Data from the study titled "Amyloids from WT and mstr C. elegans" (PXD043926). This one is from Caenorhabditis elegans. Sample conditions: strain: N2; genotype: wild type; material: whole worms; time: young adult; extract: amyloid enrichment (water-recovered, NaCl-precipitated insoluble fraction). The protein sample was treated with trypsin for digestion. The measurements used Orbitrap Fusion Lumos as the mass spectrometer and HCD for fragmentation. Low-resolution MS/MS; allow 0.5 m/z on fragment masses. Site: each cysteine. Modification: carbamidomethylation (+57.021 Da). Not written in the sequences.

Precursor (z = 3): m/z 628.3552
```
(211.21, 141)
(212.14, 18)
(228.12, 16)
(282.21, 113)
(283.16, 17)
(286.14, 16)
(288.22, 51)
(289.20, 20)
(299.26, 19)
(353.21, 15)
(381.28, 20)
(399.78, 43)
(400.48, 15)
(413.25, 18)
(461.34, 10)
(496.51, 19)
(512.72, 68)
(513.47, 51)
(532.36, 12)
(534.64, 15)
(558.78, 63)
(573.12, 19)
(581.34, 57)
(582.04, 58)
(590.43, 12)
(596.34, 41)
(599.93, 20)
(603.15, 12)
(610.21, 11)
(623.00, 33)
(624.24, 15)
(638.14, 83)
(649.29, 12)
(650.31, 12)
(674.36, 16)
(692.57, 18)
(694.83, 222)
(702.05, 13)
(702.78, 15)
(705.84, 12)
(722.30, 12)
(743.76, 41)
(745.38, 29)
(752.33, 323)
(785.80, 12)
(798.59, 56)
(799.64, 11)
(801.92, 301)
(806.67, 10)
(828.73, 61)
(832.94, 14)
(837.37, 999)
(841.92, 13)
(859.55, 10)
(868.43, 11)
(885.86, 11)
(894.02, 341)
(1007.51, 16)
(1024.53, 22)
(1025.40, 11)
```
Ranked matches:
  PLAVDLLHPEPQREIR, probability 99%
Modifications: none; Calculated monoisotopic mass: 1882.0425 Da; Error: +0.7 ppm; Explained intensity: 65%; Bonds covered: 9 of 15; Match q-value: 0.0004; Protein match: Small ribosomal subunit protein eS27 (rps-27, Q9TXP0); Organism: Caenorhabditis elegans; Neutral mass: 1882.044 Da; Stretches of unproven order: L7-H8, P9-E10, P11-E14, I15-R16
Explained peaks:
```
(211.21, 141) b2
(212.14, 18) ?
(228.12, 16) ?
(282.21, 113) b3
(283.16, 17) ?
(286.14, 16) ?
(288.22, 51) y2
(289.20, 20) ?
(299.26, 19) ?
(353.21, 15) ?
(381.28, 20) ?
(399.78, 43) y6^2
(400.48, 15) ?
(413.25, 18) ?
(461.34, 10) ?
(496.51, 19) ?
(512.72, 68) y8^2
(513.47, 51) ?
(532.36, 12) ?
(534.64, 15) ?
(558.78, 63) ?
(573.12, 19) ?
(581.34, 57) ?
(582.04, 58) ?
(590.43, 12) ?
(596.34, 41) y15^3
(599.93, 20) ?
(603.15, 12) ?
(610.21, 11) ?
(623.00, 33) ?
(624.24, 15) ?
(638.14, 83) y10^2
(649.29, 12) ?
(650.31, 12) ?
(674.36, 16) ?
(692.57, 18) ?
(694.83, 222) y11^2
(702.05, 13) ?
(702.78, 15) ?
(705.84, 12) ?
(722.30, 12) ?
(743.76, 41) ?
(745.38, 29) ?
(752.33, 323) y12^2
(785.80, 12) ?
(798.59, 56) ?
(799.64, 11) ?
(801.92, 301) y13^2
(806.67, 10) ?
(828.73, 61) ?
(832.94, 14) ?
(837.37, 999) y14^2
(841.92, 13) ?
(859.55, 10) ?
(868.43, 11) ?
(885.86, 11) ?
(894.02, 341) ?
(1007.51, 16) ?
(1024.53, 22) y8
(1025.40, 11) y8 M+1
```